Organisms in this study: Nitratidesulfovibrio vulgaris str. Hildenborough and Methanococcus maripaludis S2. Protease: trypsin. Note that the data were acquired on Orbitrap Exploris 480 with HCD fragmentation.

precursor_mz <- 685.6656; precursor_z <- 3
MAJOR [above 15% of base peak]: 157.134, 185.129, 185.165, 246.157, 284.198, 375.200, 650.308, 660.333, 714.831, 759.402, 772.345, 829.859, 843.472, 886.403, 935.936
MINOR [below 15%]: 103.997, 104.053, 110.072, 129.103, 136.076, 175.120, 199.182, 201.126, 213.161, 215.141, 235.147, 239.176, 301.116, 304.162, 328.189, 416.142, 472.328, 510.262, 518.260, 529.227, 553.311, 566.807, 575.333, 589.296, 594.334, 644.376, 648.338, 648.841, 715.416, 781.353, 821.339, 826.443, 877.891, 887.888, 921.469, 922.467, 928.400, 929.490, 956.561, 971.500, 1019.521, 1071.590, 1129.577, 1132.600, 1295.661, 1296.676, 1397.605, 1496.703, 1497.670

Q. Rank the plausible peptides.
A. AIVIDDEGGTRFGYADEAR
Estimated confidence: secure
Other possibilities: none found

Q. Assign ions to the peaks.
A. [(136.076, "Imm-Y"), (157.134, "a2"), (175.120, "y1"), (185.129, "b2"), (246.157, "y2"), (284.198, "b3"), (375.200, "y3"), (650.308, "y12^2+"), (714.831, "y13^2+"), (772.345, "y14^2+"), (781.353, "y7"), (821.339, "y15-NH3^2+"), (829.859, "y15^2+"), (877.891, "y16-NH3^2+"), (886.403, "y16^2+"), (935.936, "y17^2+")]
Apparently also in the isolation window: IVDKHPDVDIYVAAVDER/3 at m/z 685.36, with b2 213.161, y2 304.162, b3 328.189, y4 518.260, y5 589.296, y6 660.333, y7 759.402, y8 922.467, b9 1019.521, b10 1132.600, b11 1295.661